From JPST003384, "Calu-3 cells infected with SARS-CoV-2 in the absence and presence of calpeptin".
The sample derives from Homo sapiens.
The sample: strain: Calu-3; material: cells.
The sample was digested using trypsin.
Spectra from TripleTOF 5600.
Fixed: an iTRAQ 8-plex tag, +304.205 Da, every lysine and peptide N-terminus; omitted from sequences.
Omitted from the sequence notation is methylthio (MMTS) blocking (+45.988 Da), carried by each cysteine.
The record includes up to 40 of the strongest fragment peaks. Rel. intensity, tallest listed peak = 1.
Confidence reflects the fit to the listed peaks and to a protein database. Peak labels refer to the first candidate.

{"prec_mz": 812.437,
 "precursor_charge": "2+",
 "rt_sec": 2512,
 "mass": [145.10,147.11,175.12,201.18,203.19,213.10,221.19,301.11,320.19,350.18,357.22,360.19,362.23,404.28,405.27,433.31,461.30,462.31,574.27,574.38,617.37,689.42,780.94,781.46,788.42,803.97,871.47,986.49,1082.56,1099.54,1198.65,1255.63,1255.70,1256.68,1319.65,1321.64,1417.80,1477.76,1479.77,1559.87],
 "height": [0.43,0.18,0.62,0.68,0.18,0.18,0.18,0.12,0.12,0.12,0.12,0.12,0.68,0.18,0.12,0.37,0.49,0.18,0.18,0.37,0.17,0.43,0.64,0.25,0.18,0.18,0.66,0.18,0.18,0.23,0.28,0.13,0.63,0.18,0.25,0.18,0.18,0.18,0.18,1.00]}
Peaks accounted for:
b1: 362.23
y1: 175.12
b2: 461.30
b4: 689.42
b3: 574.38
a2: 433.31
y7: 788.42
y5: 617.37
Best match: GVIDM(+15.99)GNSLIER [0.99]
PTMs: oxidation on M5
Elemental formula: C61[13C]7H118N19[15N]O23S
Intensity explained: 28%
Bond coverage: 7 of 11
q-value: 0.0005
Protein: Spectrin alpha chain, non-erythrocytic 1 (SPTAN1, Q13813)
Location: 1608-1619
Species: Homo sapiens
Observed mass: 1622.859 Da
Residues whose order the peaks leave open: G6-N7, S8-E11